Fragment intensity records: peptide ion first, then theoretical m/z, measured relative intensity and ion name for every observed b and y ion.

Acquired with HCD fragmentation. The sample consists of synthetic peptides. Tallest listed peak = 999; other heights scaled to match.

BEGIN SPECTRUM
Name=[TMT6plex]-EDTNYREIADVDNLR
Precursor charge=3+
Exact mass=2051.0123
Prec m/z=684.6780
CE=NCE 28
ProductMz	rel_int	label
175.119	271	y1
288.203	43	y2
359.213	65	b1
402.246	706	y3
474.240	456	b2
504.751	163	b6^2+
517.273	54	y4
569.272	109	b7^2+
575.287	43	b3
600.820	22	y10^2+
616.341	586	y5
625.814	65	b8^2+
661.333	76	b9^2+
682.352	43	y11^2+
689.330	174	b4
718.846	999	b10^2+
731.368	152	y6
768.381	109	b11^2+
789.897	402	y13^2+
802.405	174	y7
825.894	727	b12^2+
847.411	43	y14^2+
852.394	43	b5
882.916	163	b13^2+
915.489	87	y8
939.458	98	b14^2+
1044.532	65	y9
END SPECTRUM

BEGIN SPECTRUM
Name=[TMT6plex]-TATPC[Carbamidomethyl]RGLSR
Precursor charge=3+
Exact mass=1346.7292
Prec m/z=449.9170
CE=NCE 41
ProductMz	rel_int	label
175.119	969	y1
262.151	160	y2
331.218	490	b1
402.255	969	b2
423.224	250	y7^2+
432.257	579	y4
473.748	70	y8^2+
487.258	60	b7^2+
503.303	999	b3
509.267	70	y9^2+
587.316	180	b9^2+
END SPECTRUM

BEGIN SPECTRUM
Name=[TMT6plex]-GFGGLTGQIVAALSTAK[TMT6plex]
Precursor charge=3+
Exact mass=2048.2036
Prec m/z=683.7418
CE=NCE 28
ProductMz	rel_int	label
376.276	602	y1
447.313	739	y2
548.361	629	y3
635.393	999	y4
661.387	178	b5
748.477	342	y5
762.435	110	b6
819.514	219	y6
890.551	233	y7
947.515	520	b8
989.619	96	y8
1060.599	233	b9
1159.667	82	b10
1301.741	82	b12
END SPECTRUM

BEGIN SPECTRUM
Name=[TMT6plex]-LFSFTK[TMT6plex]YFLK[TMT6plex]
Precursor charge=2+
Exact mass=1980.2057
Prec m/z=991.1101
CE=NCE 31
ProductMz	rel_int	label
343.254	749	b1
376.276	999	y1
489.360	430	y2
490.323	450	b2
577.355	300	b3
578.878	90	y5^2+
591.868	120	b6^2+
629.402	190	y6^2+
636.428	370	y3
673.400	100	b7^2+
702.936	100	y7^2+
724.423	220	b4
746.452	330	y8^2+
746.934	470	b8^2+
799.492	509	y4
803.476	579	b9^2+
819.987	619	y9^2+
825.471	220	b5
1156.749	250	y5
1182.729	370	b6
1257.797	370	y6
1345.792	380	b7
1404.865	280	y7
1491.898	470	y8
1492.860	440	b8
1605.944	390	b9
1638.966	460	y9
END SPECTRUM

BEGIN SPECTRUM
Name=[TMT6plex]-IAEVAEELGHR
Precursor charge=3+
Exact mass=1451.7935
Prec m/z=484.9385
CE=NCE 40
ProductMz	rel_int	label
156.593	20	y2^2+
175.119	370	y1
185.103	20	y3^2+
241.645	20	y4^2+
312.178	60	y2
343.254	50	b1
369.199	310	y3
406.206	10	y7^2+
414.291	380	b2
482.283	270	y4
520.262	10	y9^2+
543.334	999	b3
611.326	200	y5
642.402	360	b4
713.440	180	b5
740.369	170	y6
811.406	100	y7
842.482	80	b6
971.525	30	b7
END SPECTRUM

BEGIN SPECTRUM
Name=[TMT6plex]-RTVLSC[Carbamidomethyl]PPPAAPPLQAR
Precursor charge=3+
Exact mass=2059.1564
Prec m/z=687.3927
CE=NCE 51
ProductMz	rel_int	label
175.119	999	y1
193.639	150	b1^2+
244.163	460	b2^2+
246.156	220	y2
292.679	80	y5^2+
293.697	330	b3^2+
341.206	180	y6^2+
350.239	280	b4^2+
374.215	190	y3
386.271	410	b1
393.755	370	b5^2+
460.769	150	y9^2+
473.771	440	b6^2+
487.319	230	b2
509.296	40	y10^2+
522.297	300	b7^2+
570.823	80	b8^2+
584.352	649	y5
586.387	270	b3
619.350	30	b9^2+
681.404	839	y6
690.387	30	b11^2+
699.471	230	b4
752.441	300	y7
786.503	230	b5
823.478	260	y8
920.531	509	y9
946.534	70	b6
1017.584	150	y10
END SPECTRUM

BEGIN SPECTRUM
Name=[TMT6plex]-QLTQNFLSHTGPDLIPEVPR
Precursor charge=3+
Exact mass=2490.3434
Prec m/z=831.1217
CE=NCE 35
ProductMz	rel_int	label
120.081	440	Imm-F
175.119	190	y1
272.172	250	y2
358.229	300	b1
371.240	360	y3
471.313	280	b2
572.361	300	b3
597.336	809	y5
649.856	90	b9^2+
665.859	80	y12^2+
700.419	390	b4
710.420	170	y6
728.891	80	b11^2+
777.417	40	b12^2+
814.462	869	b5
823.504	689	y7
834.931	300	b13^2+
891.473	80	b14^2+
938.531	100	y8
948.015	70	b15^2+
960.502	60	y17^2+
961.530	739	b6
1035.583	529	y9
1074.615	519	b7
1092.605	999	y10
1161.646	509	b8
1193.652	769	y11
1330.711	180	y12
1399.753	50	b10
1417.743	220	y13
END SPECTRUM

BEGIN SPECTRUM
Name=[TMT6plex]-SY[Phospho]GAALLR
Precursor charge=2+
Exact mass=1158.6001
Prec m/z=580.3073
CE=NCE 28
ProductMz	rel_int	label
175.119	999	y1
288.203	210	y2
317.202	100	b1
401.287	270	y3
472.324	120	y4
688.290	100	b4
759.328	519	b5
872.412	809	b6
985.496	619	b7
END SPECTRUM